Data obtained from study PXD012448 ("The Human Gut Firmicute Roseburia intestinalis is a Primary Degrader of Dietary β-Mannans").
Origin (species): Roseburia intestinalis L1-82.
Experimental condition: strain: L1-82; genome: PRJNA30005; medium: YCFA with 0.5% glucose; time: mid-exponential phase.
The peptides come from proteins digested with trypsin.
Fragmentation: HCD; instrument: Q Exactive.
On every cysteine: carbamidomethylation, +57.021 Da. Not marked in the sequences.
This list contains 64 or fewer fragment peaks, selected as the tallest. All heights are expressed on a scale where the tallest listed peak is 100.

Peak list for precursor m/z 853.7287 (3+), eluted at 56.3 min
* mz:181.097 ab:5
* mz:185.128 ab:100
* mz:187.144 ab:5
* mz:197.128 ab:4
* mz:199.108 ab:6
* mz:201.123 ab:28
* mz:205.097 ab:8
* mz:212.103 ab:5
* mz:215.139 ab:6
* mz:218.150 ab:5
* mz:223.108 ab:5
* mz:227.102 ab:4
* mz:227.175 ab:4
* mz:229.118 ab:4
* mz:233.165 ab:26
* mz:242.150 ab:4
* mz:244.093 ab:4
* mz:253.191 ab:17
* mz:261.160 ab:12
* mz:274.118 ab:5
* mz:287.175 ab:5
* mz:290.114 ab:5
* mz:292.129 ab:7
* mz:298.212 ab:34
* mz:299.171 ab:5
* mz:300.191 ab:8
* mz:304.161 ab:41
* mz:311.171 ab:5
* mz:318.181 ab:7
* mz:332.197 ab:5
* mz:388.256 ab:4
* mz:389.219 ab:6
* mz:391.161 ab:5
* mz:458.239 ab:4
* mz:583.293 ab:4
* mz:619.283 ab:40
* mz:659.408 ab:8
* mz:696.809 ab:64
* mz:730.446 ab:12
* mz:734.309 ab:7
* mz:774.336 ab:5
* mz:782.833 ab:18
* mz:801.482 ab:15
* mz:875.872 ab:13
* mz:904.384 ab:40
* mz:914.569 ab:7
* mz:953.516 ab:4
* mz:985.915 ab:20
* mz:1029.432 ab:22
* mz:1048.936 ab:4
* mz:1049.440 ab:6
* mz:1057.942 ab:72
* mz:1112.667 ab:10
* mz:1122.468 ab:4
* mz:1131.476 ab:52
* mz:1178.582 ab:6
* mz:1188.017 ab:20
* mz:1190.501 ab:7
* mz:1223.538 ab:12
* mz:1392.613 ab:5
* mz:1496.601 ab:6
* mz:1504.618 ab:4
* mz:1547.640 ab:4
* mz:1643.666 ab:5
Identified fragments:
  304.161 y2
  619.283 y4
  734.309 y5
  1392.613 y10
  696.809 y10 2+
  782.833 y12 2+
  875.872 y13 2+
  904.384 y14 2+
  985.915 y15 2+
  1029.432 y16 2+
  1057.942 y17 2+
  1131.476 y18 2+
  1188.017 y19 2+
  1223.538 y20 2+
  185.128 b2
  298.212 b3
  1190.501 y8-NH3
  1547.640 y12-NH3
  1048.936 y17-H2O 2+
  1122.468 y18-H2O 2+
  205.097 internal FG
  233.165 internal LF-CO
  261.160 internal LF
  274.118 internal FGS-H2O
  292.129 internal FGS
  318.181 internal LFG
  332.197 internal ALF
  389.219 internal ALFG
  1049.440 y17-H2O 2+ 13C
Candidate sequences: {"IALFGSYGWGDGQWMRDWEER": 0.99}
Modified residues: none
Molecular formula: C117H159N31O33S
Monoisotopic mass: 2558.1437 Da
Precursor mass error: +8.0 ppm
Matched intensity: 74%
Bond coverage: 13 of 20
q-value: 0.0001
Neutral mass: 2558.164 Da
Residues whose order the peaks leave open: G10-D11, G12-R16, W18-E19, E20-R21